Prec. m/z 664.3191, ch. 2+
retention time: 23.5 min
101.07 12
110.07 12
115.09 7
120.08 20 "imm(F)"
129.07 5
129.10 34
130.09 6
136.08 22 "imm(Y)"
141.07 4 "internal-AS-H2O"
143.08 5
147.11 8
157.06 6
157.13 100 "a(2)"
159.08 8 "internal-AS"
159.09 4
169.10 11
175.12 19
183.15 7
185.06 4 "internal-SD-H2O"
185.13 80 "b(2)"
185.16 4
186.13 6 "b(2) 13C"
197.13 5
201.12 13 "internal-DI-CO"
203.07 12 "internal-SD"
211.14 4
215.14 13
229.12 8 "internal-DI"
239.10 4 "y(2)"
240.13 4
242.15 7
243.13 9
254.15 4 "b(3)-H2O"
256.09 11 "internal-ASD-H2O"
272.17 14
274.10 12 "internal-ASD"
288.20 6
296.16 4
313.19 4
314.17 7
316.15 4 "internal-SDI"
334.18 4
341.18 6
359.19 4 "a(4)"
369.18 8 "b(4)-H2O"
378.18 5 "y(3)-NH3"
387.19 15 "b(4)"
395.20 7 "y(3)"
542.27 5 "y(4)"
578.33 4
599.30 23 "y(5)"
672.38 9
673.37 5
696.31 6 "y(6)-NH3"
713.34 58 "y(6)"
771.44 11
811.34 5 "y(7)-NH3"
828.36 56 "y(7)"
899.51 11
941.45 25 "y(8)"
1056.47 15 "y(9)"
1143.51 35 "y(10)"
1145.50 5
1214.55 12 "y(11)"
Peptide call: LASDIDNGFRGY (0.99)
Modified residues: none; Elemental formula: C58H86N16O20; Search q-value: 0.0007; From protein: CHASE3 domain-containing protein (NITMOv2_4532, A0A0K2GJ01); Residues: 59-70; Specificity: one end was not made by the enzyme; Stretches of unproven order: G11-Y12

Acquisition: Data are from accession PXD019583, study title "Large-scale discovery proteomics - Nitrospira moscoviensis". This sample is of Nitrospira moscoviensis origin. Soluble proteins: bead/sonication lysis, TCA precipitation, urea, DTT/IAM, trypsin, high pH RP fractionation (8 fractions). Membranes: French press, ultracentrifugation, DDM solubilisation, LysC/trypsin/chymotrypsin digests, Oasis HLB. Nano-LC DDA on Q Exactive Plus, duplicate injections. Recorded for this sample: strain: M-1; genome: NZ_CP011801.1; material: cells; medium: NOB mineral salts medium with nitrite; setting: membrane bioreactor, steady state; extract: membrane protein fraction (DDM solubilised). Digestion of the proteins employed trypsin.